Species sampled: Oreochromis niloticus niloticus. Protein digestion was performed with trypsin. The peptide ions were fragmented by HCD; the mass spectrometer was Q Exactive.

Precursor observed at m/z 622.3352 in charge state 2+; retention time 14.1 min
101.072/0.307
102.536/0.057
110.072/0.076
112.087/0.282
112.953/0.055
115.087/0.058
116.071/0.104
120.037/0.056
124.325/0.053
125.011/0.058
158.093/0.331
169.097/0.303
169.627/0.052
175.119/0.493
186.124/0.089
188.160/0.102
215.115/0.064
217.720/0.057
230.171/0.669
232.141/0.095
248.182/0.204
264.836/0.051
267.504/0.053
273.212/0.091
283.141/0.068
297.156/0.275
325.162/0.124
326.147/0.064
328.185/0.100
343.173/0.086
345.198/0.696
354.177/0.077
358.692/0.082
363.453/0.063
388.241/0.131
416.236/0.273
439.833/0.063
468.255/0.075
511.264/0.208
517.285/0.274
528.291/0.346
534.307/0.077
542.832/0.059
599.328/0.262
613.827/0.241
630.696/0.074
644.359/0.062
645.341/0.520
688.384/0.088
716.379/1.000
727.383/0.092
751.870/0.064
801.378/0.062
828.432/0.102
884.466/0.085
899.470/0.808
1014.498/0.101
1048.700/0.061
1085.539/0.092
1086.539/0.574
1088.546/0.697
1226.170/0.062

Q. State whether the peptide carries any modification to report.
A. Yes: a TMT 6/10/11-plex tag on the N-terminus.

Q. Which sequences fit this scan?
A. [TMT6plex]-DATQAPAQGR (confidence 99%)

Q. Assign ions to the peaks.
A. 101.07 is immonium Q, 112.09 is immonium R-17, 158.09 is y1-17, 169.10 is AP internal, 175.12 is y1, 215.12 is y2-17, 230.17 is tag ion, 232.14 is y2, 297.16 is QAP internal, 343.17 is y3-17, 345.20 is b1, 354.18 is PAQG internal, 388.24 is a2, 416.24 is b2, 511.26 is y5-17, 517.29 is b3, 528.29 is y5, 599.33 is y6, 613.83 is parent-17^2, 645.34 is b4, 688.38 is a5, 716.38 is b5, 727.38 is y7, 828.43 is y8, 884.47 is b7, 899.47 is y9